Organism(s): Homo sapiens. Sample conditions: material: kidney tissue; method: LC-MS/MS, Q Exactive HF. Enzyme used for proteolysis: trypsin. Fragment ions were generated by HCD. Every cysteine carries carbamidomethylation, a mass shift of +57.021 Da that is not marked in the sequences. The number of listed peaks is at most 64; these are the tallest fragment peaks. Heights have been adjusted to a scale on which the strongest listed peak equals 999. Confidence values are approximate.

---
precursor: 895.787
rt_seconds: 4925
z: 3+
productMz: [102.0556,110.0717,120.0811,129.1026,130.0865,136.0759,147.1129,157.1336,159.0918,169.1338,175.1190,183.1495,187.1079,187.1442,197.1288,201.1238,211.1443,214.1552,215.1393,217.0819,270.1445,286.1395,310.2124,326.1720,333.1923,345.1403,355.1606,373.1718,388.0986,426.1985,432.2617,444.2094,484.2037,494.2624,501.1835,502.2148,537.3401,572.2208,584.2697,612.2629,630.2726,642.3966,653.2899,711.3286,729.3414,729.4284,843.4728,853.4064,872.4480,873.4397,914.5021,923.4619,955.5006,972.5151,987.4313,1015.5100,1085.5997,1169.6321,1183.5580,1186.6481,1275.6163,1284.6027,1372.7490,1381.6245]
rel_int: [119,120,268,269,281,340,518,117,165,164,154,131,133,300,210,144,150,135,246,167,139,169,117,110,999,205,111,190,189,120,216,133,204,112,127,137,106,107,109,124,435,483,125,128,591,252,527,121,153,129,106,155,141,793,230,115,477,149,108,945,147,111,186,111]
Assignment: ADVSEQVSNGPVESVTLENSPLVWK picked at isotope +1 (probable, 90%)
Mods: none
Monoisotopic mass: 2683.3341 Da
Explained intensity: 75%
Backbone bonds with an ion: 17 of 24
Source protein: Striatin-4 (STRN4, Q9NRL3)
Location: 148-172
Explained peaks:
102.0556 imm E
129.1026 y_1-H2O
130.0865 y_1-NH3
147.1129 y_1
159.0918 imm W
169.1338 int(PV-CO)
183.1495 int(PL-CO)
187.1079 int(VS)
187.1442 int(TL-CO)
197.1288 int(PV)
201.1238 int(VT)
211.1443 int(PL)
215.1393 int(TL)
217.0819 int(SE)
286.1395 b_3
310.2124 int(PLV)
326.1720 int(PVE)
333.1923 y_2
345.1403 int(SEQ)
355.1606 b_4-H2O
373.1718 b_4
432.2617 y_3
444.2094 int(VSEQ)
484.2037 b_5-H2O
502.2148 b_5
612.2629 b_6-H2O
630.2726 b_6
642.3966 y_5
711.3286 b_7-H2O
729.3414 b_7
729.4284 y_6
843.4728 y_7
972.5151 y_8
987.4313 b_10
1085.5997 y_9
1183.5580 b_12
1186.6481 y_10
1372.7490 y_12
1381.6245 b_14-H2O